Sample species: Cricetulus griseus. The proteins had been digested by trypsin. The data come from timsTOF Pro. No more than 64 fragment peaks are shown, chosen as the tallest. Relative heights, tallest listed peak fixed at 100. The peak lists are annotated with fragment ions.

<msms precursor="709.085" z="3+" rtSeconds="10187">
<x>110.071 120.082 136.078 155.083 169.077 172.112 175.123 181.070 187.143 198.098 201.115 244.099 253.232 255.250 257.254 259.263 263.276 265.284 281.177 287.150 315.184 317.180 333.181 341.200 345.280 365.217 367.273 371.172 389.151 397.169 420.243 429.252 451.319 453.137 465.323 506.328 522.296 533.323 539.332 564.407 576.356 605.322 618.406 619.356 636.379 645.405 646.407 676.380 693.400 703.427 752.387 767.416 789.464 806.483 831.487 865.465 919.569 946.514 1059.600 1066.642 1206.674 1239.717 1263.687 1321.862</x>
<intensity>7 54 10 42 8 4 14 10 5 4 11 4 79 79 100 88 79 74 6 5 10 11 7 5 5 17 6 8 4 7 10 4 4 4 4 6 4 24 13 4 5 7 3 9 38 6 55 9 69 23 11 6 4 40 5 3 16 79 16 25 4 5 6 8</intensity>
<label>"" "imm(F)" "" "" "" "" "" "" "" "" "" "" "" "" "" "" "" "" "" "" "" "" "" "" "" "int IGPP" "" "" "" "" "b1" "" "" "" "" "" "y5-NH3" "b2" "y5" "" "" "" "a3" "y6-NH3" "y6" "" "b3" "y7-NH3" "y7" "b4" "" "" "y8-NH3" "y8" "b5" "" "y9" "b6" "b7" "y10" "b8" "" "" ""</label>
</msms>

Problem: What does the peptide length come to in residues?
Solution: It contains 17 residues.

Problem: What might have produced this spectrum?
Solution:
#1 (+304.21)-DLLGQDIFLIGPPGPLR: 99%

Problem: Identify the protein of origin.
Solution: von Willebrand factor A domain-containing protein 8 (Vwa8, G3HGT4), residues 99 to 115; the same sequence is also encoded elsewhere (other genes: 1).

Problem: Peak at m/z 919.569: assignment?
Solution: The peak at m/z 919.569 is y9: the last 9 residues (LIGPPGPLR), charge 1+.

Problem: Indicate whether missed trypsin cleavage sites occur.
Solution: None present.

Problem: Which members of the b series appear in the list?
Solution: b1, b2, b3, b4, b5, b6, b7 and b8.